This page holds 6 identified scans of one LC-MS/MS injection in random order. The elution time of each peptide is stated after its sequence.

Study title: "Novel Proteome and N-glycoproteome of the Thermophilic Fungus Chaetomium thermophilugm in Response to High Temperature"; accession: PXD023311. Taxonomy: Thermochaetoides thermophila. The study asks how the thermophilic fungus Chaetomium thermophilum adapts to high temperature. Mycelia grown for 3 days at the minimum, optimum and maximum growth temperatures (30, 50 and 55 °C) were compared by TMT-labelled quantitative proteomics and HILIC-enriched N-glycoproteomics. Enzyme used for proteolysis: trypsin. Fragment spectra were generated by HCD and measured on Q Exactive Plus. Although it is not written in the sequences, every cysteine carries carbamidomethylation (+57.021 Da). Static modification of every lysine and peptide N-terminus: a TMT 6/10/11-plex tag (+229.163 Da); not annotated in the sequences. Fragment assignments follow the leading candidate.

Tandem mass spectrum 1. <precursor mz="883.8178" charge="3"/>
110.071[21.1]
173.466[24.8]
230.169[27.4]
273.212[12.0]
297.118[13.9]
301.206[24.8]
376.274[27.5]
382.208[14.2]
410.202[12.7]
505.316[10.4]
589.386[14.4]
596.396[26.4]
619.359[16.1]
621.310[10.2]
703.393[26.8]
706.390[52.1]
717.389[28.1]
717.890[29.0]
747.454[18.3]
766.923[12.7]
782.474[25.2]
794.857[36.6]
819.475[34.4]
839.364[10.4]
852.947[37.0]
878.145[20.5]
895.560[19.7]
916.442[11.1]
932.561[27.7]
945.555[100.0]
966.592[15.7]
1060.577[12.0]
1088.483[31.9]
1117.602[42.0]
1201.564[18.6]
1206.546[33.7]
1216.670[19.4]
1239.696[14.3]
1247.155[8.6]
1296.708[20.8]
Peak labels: 376.274 [y1 +K], 589.386 [y4 +GGV], 747.454 [y6 +GT], 945.555 [y8 +PT], 1060.577 [y9 +D], 1117.602 [y10 +G], 1216.670 [y11 +V], 301.206 [b1 +A], 596.396 [b4 +PVV], 782.474 [b5 +W], 895.560 [b6 +I], 966.592 [b7 +A], 1239.696 [b10 +TGN(deam)], 1296.708 [b11 +G], 717.389 [b12^2 +H], 766.923 [b13^2 +V], 852.947 [b15^2 +GD], 273.212 [a1], 878.145 [parent-17^3], 110.071 [immonium H], 230.169 [whole tag], 717.890 [b12^2+i]
Interpretation: APVVWIATGN(deam)GHVGDPTGTGGVK - 0.95
Elution time: 25.2 minutes

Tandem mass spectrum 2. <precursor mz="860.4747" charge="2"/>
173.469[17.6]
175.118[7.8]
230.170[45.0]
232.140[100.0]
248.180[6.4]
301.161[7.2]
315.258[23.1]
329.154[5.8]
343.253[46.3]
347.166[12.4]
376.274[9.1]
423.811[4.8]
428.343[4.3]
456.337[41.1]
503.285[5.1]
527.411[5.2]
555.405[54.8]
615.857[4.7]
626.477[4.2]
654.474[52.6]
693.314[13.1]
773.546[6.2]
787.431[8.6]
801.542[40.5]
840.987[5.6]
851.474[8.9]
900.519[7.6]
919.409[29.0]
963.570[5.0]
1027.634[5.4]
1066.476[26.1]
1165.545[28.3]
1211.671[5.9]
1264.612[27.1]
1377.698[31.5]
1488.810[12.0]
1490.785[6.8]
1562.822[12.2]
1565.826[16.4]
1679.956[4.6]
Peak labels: 175.118 [y1 +R], 232.140 [y2 +G], 347.166 [y3 +N(deam)], 693.314 [y7], 919.409 [y9 +PE], 1066.476 [y10 +F], 1165.545 [y11 +V], 1264.612 [y12 +V], 1377.698 [y13 +I], 343.253 [b1 +I], 456.337 [b2 +I], 555.405 [b3 +V], 654.474 [b4 +V], 801.542 [b5 +F], 1027.634 [b7 +PE], 1488.810 [b12], 329.154 [y3-18], 315.258 [a1], 428.343 [a2], 527.411 [a3], 626.477 [a4], 773.546 [a5], 851.474 [parent-18^2], 230.170 [whole tag]
Interpretation: IIVVFPESGTTN(deam)GR - 0.99
Elution time: 29.0 minutes

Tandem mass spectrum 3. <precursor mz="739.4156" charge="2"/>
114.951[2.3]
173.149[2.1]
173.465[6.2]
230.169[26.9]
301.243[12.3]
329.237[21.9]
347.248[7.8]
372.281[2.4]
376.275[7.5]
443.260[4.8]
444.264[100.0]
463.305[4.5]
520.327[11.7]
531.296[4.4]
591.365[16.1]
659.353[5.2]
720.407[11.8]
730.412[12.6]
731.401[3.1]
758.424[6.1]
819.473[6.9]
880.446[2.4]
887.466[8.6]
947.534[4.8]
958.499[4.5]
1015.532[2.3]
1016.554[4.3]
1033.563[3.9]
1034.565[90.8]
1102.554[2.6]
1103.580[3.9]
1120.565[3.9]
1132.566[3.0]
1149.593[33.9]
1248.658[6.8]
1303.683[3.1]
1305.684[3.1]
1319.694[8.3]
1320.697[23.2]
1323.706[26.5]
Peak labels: 376.275 [y1 +K], 463.305 [y2 +S], 520.327 [y3 +G], 591.365 [y4 +A], 720.407 [y5 +E], 819.473 [y6 +V], 947.534 [y7 +Q], 1034.565 [y8 +S], 1149.593 [y9 +N(deam)], 329.237 [b1 +V], 444.264 [b2 +N(deam)], 531.296 [b3 +S], 659.353 [b4 +Q], 758.424 [b5 +V], 887.466 [b6 +E], 958.499 [b7 +A], 1015.532 [b8 +G], 1102.554 [b9 +S], 1016.554 [y8-18], 1132.566 [y9-17], 301.243 [a1], 730.412 [parent-18^2], 230.169 [whole tag]
Interpretation: VN(deam)SQVEAGSK - 0.99
Elution time: 11.9 minutes

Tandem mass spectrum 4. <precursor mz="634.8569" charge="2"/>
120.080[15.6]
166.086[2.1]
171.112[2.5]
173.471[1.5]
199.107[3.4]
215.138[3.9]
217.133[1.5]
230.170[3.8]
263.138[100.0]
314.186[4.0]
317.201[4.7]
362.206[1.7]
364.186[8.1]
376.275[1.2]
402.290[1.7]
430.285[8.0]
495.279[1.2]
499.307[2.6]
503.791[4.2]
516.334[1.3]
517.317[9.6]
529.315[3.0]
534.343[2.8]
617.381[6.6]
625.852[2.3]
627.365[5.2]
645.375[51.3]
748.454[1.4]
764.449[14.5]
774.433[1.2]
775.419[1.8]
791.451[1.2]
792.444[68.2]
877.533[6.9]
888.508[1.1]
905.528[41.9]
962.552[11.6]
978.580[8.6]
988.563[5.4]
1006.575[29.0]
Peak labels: 166.086 [y1 +F], 263.138 [y2 +P], 364.186 [y3 +T], 317.201 [b1 +S], 430.285 [b2 +L], 517.317 [b3 +S], 645.375 [b4 +Q], 792.444 [b5 +F], 905.528 [b6 +L], 1006.575 [b7 +T], 499.307 [b3-18], 627.365 [b4-18], 774.433 [b5-18], 775.419 [b5-17], 888.508 [b6-17], 988.563 [b7-18], 402.290 [a2], 617.381 [a4], 764.449 [a5], 877.533 [a6], 978.580 [a7], 625.852 [parent-18^2], 171.112 [TP-28 internal], 199.107 [TP internal], 215.138 [LT internal], 362.206 [FLT internal], 120.080 [immonium F], 230.170 [whole tag]
Interpretation: SLSQFLTPF - 0.99
Elution time: 36.2 minutes

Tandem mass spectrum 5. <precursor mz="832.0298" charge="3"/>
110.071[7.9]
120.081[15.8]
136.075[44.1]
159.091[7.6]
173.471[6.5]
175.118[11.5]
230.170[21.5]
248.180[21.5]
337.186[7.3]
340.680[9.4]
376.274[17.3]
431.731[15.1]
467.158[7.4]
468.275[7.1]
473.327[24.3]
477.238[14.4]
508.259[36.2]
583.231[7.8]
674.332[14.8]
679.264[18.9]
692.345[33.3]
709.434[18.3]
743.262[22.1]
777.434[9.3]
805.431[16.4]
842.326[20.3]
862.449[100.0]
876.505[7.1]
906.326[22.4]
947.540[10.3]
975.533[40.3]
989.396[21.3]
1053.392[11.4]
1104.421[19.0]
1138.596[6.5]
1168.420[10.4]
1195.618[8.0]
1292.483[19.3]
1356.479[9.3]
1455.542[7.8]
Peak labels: 175.118 [y1 +R], 583.231 [y4 +CM(ox)T], 743.262 [y5 +C], 906.326 [y6 +Y], 1053.392 [y7 +F], 1168.420 [y8 +D], 1356.479 [y10 +GM], 508.259 [b2 +YD], 692.345 [b4 +PS], 805.431 [b5 +I], 862.449 [b6 +G], 975.533 [b7 +I], 1138.596 [b8 +Y], 1195.618 [b9 +G], 679.264 [y5-64], 842.326 [y6-64], 989.396 [y7-64], 1104.421 [y8-64], 1292.483 [y10-64], 1455.542 [y11-64], 674.332 [b4-18], 777.434 [a5], 947.540 [a7], 467.158 [YGMD internal], 120.081 [immonium F], 136.075 [immonium Y], 230.170 [whole tag]
Interpretation: YDPSIGIYGMDFYCCM(ox)TR - 0.99
Elution time: 31.6 minutes

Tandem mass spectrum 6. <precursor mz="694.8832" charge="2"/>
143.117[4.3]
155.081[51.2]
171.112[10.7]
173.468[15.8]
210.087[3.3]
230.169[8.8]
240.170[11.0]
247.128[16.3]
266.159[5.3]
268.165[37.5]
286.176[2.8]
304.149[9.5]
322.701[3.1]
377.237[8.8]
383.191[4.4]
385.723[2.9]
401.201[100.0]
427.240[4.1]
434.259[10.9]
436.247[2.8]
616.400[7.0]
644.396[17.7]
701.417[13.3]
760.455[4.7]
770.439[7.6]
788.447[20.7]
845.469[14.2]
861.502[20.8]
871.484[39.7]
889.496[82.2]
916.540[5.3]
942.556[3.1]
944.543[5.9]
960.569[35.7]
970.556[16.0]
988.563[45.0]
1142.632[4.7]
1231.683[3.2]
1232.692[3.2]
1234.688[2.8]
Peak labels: 247.128 [y2 +LD], 304.149 [y3 +G], 401.201 [y4 +P], 377.237 [b1 +F], 434.259 [b2 +G], 644.396 [b4 +PI], 701.417 [b5 +G], 788.447 [b6 +S], 889.496 [b7 +T], 988.563 [b8 +V], 1142.632 [b10 +PG], 383.191 [y4-18], 770.439 [b6-18], 871.484 [b7-18], 970.556 [b8-18], 616.400 [a4], 760.455 [a6], 861.502 [a7], 960.569 [a8], 143.117 [IG-28 internal], 155.081 [GP internal], 171.112 [IG internal], 268.165 [GPI internal], 230.169 [whole tag]
Interpretation: FGPIGSTVPGLD - 0.99
Elution time: 32.9 minutes